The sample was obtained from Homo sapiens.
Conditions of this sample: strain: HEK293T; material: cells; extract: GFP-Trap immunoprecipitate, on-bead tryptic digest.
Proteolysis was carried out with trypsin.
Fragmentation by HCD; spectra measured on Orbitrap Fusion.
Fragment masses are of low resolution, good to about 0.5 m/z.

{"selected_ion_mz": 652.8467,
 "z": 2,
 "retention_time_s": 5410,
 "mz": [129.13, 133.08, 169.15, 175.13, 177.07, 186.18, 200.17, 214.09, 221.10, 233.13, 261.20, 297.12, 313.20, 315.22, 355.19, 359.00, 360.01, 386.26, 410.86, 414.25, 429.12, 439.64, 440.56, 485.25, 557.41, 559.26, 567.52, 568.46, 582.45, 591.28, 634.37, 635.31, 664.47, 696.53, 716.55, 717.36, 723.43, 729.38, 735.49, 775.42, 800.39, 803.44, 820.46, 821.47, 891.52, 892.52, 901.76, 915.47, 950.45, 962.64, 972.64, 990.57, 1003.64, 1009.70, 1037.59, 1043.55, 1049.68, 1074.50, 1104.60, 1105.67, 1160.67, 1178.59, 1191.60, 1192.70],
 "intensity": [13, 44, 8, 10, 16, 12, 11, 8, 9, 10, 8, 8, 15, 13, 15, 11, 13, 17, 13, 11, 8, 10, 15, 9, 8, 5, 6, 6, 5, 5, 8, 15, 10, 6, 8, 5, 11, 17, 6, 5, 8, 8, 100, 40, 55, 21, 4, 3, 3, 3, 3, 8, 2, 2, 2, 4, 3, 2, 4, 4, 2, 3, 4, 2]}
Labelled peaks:
175.13,y1
414.25,y4
485.25,y5
582.45,y6
729.38,y7
186.18,b2
723.43,b7
820.46,b8
410.86,b8++
891.52,b9
962.64,b10
1003.64,y10-NH3
169.15,b2-NH3
559.26,b6-NH3
803.44,b8-NH3
821.47,b8 isotope
892.52,b9 isotope
ID: GQVGPHFPAAPAR
Confidence in the match: good, 95%
Chemical formula: C59H89N19O15
Bonds covered: 7 of 12
Protein: Zinc finger protein 783 (ZNF783, Q6ZMS7)
Position in protein: 519-531
Protein's organism: Homo sapiens
Measured neutral mass: 1303.679 Da